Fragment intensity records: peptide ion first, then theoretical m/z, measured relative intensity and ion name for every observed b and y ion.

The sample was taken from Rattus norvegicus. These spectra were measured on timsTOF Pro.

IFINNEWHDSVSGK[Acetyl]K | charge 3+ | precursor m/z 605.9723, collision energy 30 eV
261.160|0.191 "b2",
374.240|0.109 "y3",
374.244|0.156 "b3",
450.233|0.116 "y8++",
461.272|0.202 "y4",
527.759|0.128 "b8++",
543.272|0.173 "y9++",
560.340|0.097 "y5",
602.330|0.080 "b5",
607.794|0.140 "y10++",
628.788|0.142 "b10++",
647.372|0.166 "y6",
664.815|0.268 "y11++",
678.323|0.176 "b11++",
721.837|0.234 "y12++",
721.839|0.279 "b12++",
762.399|0.097 "y7",
778.379|1.000 "y13++",
835.402|0.159 "b14++",
851.913|0.200 "y14++",
899.458|0.167 "y8",
1085.537|0.068 "y9",
1214.580|0.072 "y10",
1256.569|0.043 "b10",
1328.623|0.032 "y11",
1442.666|0.115 "y12"

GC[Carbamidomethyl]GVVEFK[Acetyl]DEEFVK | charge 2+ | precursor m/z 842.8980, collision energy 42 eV
218.059|0.981 "b2",
246.181|0.716 "y2",
275.081|0.899 "b3",
374.149|0.881 "b4",
393.250|0.596 "y3",
473.218|0.514 "b5",
522.292|0.376 "y4",
602.260|0.624 "b6",
651.335|0.468 "y5",
749.329|0.321 "b7",
766.362|1.000 "y6",
919.434|0.138 "b8",
936.467|0.890 "y7",
1034.461|0.404 "b9",
1083.536|0.587 "y8",
1163.504|0.312 "b10",
1212.578|0.514 "y9",
1292.546|0.605 "b11",
1311.647|0.293 "y10",
1410.715|0.440 "y11"

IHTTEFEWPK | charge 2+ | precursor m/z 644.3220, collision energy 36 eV
244.166|0.311 "y2",
251.150|0.100 "b2",
430.245|0.622 "y3",
582.288|0.622 "b5",
729.357|1.000 "b6",
1037.494|0.745 "y8",
1044.479|0.211 "b8"

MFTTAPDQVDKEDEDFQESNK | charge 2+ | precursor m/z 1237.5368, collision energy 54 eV
261.156|0.335 "y2",
279.116|1.000 "b2",
380.164|0.177 "b3",
477.230|0.415 "y4",
552.249|0.604 "b5",
605.289|0.390 "y5",
752.357|0.061 "y6",
867.384|0.268 "y7",
892.387|0.305 "b8",
991.455|0.067 "b9",
996.427|0.360 "y8",
1106.482|0.159 "b10",
1111.454|0.390 "y9",
1240.496|0.055 "y10",
1368.591|0.146 "y11",
1483.618|0.268 "y12"

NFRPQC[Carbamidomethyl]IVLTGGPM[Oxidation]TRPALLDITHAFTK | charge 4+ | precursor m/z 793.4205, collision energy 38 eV
322.169|0.161 "b5++",
395.229|0.259 "y3",
402.185|1.000 "b6++",
418.220|0.247 "b3",
458.727|0.845 "b7++",
508.261|0.425 "b8++",
564.803|0.506 "b9++",
603.325|0.299 "y5",
643.331|0.339 "b5",
643.837|0.253 "b11++",
704.373|0.385 "y6",
792.449|0.310 "y14++",
803.362|0.575 "b6",
817.457|0.535 "y7",
914.493|0.391 "y16++",
916.446|0.466 "b7",
943.004|0.362 "y17++",
971.514|0.281 "y18++",
1015.514|0.322 "b8",
1022.038|0.598 "y19++",
1063.553|0.276 "b19++",
1078.580|0.672 "y20++",
1128.115|0.391 "y21++",
1128.598|0.138 "b9",
1177.609|0.454 "b21++",
1229.646|0.052 "b10",
1286.667|0.149 "b11"

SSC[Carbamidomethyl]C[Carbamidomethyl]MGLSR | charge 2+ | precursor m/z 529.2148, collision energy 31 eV
262.151|0.492 "y2",
335.102|0.471 "b3",
375.235|0.182 "y3",
432.257|1.000 "y4",
495.133|0.070 "b4",
563.297|0.348 "y5",
723.328|1.000 "y6",
883.311|0.150 "b8",
883.358|0.390 "y7"

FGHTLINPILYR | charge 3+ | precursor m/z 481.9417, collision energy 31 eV
338.182|0.692 "y2",
342.156|0.161 "b3",
443.204|0.077 "b4",
451.266|0.594 "y3",
556.288|0.699 "b5",
564.350|1.000 "y4",
661.403|0.594 "y5",
669.372|0.392 "b6",
775.446|0.490 "y6",
783.415|0.259 "b7"

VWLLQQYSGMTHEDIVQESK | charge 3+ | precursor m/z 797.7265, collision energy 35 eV
286.155|0.978 "b2",
399.239|0.505 "b3",
512.323|0.297 "b4",
640.382|0.681 "b5",
703.398|0.517 "y6",
722.856|1.000 "b12++",
730.838|0.703 "y13++",
812.370|0.527 "y14++",
876.399|0.879 "y15++",
940.428|0.615 "y16++",
996.970|0.286 "y17++",
1053.512|0.692 "y18++",
1075.557|0.472 "b9",
1079.517|0.242 "b18++",
1084.527|0.527 "y9",
1146.552|0.758 "y19++",
1185.575|0.286 "y10"

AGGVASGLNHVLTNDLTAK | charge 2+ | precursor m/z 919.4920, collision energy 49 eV
319.198|0.623 "y3",
356.193|0.079 "b5",
432.282|1.000 "y4",
443.225|0.465 "b6",
613.330|0.404 "b8",
661.352|0.237 "y6",
727.373|0.193 "b9",
762.399|0.886 "y7",
864.432|0.465 "b10",
875.483|0.421 "y8",
963.501|0.544 "b11",
974.552|0.474 "y9",
1076.585|0.351 "b12",
1111.611|0.272 "y10",
1395.759|0.395 "y13",
1406.702|0.175 "b15",
1519.786|0.368 "b16",
1553.828|0.772 "y15",
1620.834|0.079 "b17"

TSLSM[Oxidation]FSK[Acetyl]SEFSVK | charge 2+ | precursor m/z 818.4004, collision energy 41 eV
246.181|0.413 "y2",
302.171|0.532 "b3",
333.213|0.841 "y3",
389.203|0.405 "b4",
480.282|0.397 "y4",
536.238|0.540 "b5",
609.324|0.500 "y5",
683.307|0.397 "b6",
696.356|0.452 "y6",
770.339|0.333 "b7",
866.462|0.698 "y7",
940.444|0.254 "b8",
953.494|1.000 "y8",
1027.476|0.175 "b9",
1100.562|0.278 "y9",
1156.519|0.563 "b10",
1247.598|0.230 "y10",
1334.630|0.532 "y11"

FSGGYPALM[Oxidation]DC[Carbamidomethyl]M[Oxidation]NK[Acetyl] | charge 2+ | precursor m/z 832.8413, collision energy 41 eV
303.166|1.000 "y2",
349.151|0.471 "b4",
450.202|0.187 "y3",
512.214|0.569 "b5",
609.267|0.862 "b6",
610.232|0.350 "y4",
680.304|0.471 "b7",
725.259|0.488 "y5",
793.388|0.366 "b8",
872.295|0.309 "y6",
940.423|0.276 "b9",
985.379|0.659 "y7",
1055.450|0.171 "b10",
1056.416|0.593 "y8",
1153.469|0.561 "y9",
1215.481|0.211 "b11",
1362.516|0.187 "b12",
1476.559|0.154 "b13"

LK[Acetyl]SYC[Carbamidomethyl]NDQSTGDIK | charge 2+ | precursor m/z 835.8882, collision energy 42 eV
284.197|1.000 "b2",
371.229|0.439 "b3",
432.245|0.897 "y4",
533.293|0.342 "y5",
534.292|0.129 "b4",
620.325|0.348 "y6",
694.323|0.458 "b5",
748.384|0.510 "y7",
808.366|0.690 "b6",
863.411|0.819 "y8",
923.393|0.310 "b7",
977.453|0.922 "y9",
1051.451|0.368 "b8",
1137.484|0.394 "y10",
1138.483|0.735 "b9",
1300.547|0.155 "y11",
1387.579|0.316 "y12",
1411.579|0.148 "b12"